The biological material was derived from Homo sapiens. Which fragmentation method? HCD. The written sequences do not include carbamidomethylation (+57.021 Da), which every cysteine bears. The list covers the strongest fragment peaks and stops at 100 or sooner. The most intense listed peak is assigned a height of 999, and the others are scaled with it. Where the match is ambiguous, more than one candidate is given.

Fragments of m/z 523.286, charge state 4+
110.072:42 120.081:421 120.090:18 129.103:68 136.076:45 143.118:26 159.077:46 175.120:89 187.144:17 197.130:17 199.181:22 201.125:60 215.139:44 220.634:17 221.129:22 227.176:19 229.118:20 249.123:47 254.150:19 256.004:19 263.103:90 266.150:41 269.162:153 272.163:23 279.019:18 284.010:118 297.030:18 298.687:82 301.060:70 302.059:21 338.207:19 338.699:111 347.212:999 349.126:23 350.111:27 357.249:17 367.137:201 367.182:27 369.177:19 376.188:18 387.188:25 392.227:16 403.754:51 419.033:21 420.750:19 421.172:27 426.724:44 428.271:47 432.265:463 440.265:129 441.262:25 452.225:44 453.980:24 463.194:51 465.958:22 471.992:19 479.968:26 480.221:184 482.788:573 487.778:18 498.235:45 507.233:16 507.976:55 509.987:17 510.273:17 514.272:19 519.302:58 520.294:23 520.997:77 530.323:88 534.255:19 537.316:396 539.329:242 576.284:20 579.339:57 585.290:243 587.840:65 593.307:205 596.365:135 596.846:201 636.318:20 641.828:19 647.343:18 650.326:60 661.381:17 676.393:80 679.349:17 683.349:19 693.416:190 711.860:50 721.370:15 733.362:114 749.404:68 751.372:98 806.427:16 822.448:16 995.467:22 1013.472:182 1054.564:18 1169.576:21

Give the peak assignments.
693.416: y7, 347.212: y7++, 403.754: y8++ +I, 432.265: y9++ +G, 482.788: y10++ +T, 539.329: y11++ +L, 596.846: y12++ +D, 749.404: y15++ +GTF, 367.137: b3 +DNH, 480.221: b4 +L, 593.307: b5 +L, 650.326: b6 +G, 751.372: b7 +T, 376.188: b7++, 1013.472: b9 +FD, 507.233: b9++, 338.699: y7-NH3++, 530.323: y11-H2O++, 587.840: y12-H2O++, 349.126: b3-H2O, 350.111: b3-NH3, 463.194: b4-NH3, 576.284: b5-NH3, 733.362: b7-H2O, 367.182: b7-H2O++, 995.467: b9-H2O, 498.235: b9-H2O++, 452.225: a4, 159.077: int GT, 187.144: int LT-CO, 197.130: int LT-H2O, 199.181: int LL-CO, 201.125: int DL-CO, 215.139: int LT, 221.129: int TF-CO, 227.176: int LL, 229.118: int DL, 249.123: int TF, 254.150: int LGT-H2O, 263.103: int FD, 266.150: int PPA, 272.163: int LGT, 387.188: int DLTG, 421.172: int GTFD, 519.302: int PPAPR, 110.072: Imm-H, 120.081: Imm-F

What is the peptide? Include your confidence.
DNHLLGTFDLTGIPPAPRGV
Assignment confidence: 90%